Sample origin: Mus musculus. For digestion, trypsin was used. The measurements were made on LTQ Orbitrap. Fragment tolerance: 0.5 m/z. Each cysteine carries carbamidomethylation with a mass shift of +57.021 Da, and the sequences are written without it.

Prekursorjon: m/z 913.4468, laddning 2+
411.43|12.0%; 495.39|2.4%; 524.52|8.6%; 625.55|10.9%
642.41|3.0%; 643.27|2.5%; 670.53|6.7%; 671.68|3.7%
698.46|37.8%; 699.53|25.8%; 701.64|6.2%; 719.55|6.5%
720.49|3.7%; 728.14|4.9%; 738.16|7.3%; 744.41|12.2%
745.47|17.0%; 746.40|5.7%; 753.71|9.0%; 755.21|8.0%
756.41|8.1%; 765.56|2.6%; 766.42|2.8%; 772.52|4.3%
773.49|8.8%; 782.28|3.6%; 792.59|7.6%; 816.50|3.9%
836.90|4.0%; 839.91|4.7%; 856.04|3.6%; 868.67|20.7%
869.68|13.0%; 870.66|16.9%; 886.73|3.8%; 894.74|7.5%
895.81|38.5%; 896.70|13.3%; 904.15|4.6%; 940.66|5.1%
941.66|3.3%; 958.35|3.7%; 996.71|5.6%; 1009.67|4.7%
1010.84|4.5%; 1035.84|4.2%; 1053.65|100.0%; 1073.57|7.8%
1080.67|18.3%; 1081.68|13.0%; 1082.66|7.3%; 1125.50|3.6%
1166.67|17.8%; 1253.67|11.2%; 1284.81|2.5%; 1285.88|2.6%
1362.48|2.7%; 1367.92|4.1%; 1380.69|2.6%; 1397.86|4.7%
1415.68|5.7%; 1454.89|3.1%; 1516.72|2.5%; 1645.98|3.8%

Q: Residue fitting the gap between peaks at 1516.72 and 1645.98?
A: A difference of 129.26 is observed; it matches glutamate (E), residue mass 129.04.

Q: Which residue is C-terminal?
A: R (arginine).

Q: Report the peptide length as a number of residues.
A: 16 residues.

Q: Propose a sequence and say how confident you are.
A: LEESNSIGQDQTLTER[Label:13C(6)] - 99%

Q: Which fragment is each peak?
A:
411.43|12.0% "y3"; 495.39|2.4% "?"; 524.52|8.6% "y4"; 625.55|10.9% "y5"
642.41|3.0% "b6-H2O"; 643.27|2.5% "?"; 670.53|6.7% "?"; 671.68|3.7% "?"
698.46|37.8% "?"; 699.53|25.8% "?"; 701.64|6.2% "?"; 719.55|6.5% "?"
720.49|3.7% "?"; 728.14|4.9% "y13++"; 738.16|7.3% "?"; 744.41|12.2% "?"
745.47|17.0% "a7"; 746.40|5.7% "?"; 753.71|9.0% "y6"; 755.21|8.0% "?"
756.41|8.1% "b7-NH3"; 765.56|2.6% "?"; 766.42|2.8% "?"; 772.52|4.3% "?"
773.49|8.8% "b7"; 782.28|3.6% "?"; 792.59|7.6% "y14++"; 816.50|3.9% "?"
836.90|4.0% "?"; 839.91|4.7% "?"; 856.04|3.6% "?"; 868.67|20.7% "y7"
869.68|13.0% "y7 isotope"; 870.66|16.9% "?"; 886.73|3.8% "?"; 894.74|7.5% "?"
895.81|38.5% "?"; 896.70|13.3% "?"; 904.15|4.6% "?"; 940.66|5.1% "b9-H2O"
941.66|3.3% "?"; 958.35|3.7% "?"; 996.71|5.6% "y8"; 1009.67|4.7% "?"
1010.84|4.5% "?"; 1035.84|4.2% "?"; 1053.65|100.0% "y9"; 1073.57|7.8% "b10"
1080.67|18.3% "?"; 1081.68|13.0% "?"; 1082.66|7.3% "?"; 1125.50|3.6% "?"
1166.67|17.8% "y10"; 1253.67|11.2% "y11"; 1284.81|2.5% "b12-H2O"; 1285.88|2.6% "?"
1362.48|2.7% "?"; 1367.92|4.1% "y12"; 1380.69|2.6% "?"; 1397.86|4.7% "b13-H2O"
1415.68|5.7% "b13"; 1454.89|3.1% "y13"; 1516.72|2.5% "b14"; 1645.98|3.8% "b15"

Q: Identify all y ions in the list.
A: y3, y4, y5, y6, y7, y8, y9, y10, y11, y12, y13 and y14.

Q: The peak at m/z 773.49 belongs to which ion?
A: The peak at m/z 773.49 belongs to b7, i.e. the first 7 residues (LEESNSI), charge 1+.

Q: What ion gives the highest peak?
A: The peak at m/z 1053.65 belongs to y9, i.e. the last 9 residues (GQDQTLTER), charge 1+.